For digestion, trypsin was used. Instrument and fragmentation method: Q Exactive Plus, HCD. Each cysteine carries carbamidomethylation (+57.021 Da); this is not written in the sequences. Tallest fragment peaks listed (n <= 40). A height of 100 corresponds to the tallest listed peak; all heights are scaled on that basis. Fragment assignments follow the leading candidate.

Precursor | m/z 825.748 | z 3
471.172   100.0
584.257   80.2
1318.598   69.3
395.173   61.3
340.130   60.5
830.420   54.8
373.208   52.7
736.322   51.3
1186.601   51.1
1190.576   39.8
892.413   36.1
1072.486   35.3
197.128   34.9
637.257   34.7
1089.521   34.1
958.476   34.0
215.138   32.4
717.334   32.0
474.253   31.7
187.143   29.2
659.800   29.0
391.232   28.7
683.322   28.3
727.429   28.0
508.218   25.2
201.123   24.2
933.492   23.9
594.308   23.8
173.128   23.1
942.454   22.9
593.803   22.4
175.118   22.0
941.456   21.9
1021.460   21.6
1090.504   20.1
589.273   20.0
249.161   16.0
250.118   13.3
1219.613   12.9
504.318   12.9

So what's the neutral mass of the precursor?
2474.222 Da, calculated as (m/z − 1.00728) × 3.

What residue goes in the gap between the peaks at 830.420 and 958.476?
The peaks are 128.056 apart, matching glutamine (Q) with residue mass 128.059.

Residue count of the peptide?
It has 21 residues.

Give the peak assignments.
373.208: y3
474.253: y4
589.273: y5
717.334: y6
830.420: y7
958.476: y8
1089.521: y9
1190.576: y10
215.138: b2
1186.601: b10
593.803: b10++
941.456: y8-NH3
1072.486: y9-NH3
197.128: b2-H2O
187.143: a2
594.308: b10++ M+1
942.454: y8-NH3 M+1

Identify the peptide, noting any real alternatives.
ITELDKDLEEVTMQLQDTPEK
Estimated probability: 0.99
Other possibilities: -

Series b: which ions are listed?
b2 and b10.